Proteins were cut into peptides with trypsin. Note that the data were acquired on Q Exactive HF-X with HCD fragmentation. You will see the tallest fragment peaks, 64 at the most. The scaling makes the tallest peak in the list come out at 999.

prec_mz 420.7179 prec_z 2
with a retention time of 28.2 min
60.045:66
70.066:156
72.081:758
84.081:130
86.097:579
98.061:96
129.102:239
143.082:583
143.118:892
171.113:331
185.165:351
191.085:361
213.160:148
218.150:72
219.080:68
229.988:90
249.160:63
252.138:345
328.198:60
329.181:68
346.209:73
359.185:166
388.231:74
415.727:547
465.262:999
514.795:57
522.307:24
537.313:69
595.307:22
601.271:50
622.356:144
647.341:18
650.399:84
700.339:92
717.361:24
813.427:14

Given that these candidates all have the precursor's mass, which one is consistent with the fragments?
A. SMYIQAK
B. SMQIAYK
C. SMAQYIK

Option A. Matched b and y ions: 4 for A, 2 for B and 2 for C.

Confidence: 0.85
Peak identities: a1 at 60.045; immonium K-NH3 at 84.081; immonium L/I at 86.097; y1-H2O at 129.102; a2 at 191.085; y2 at 218.150; b2 at 219.080; y3-H2O at 328.198; y3-NH3 at 329.181; y3 at 346.209; y5 at 622.356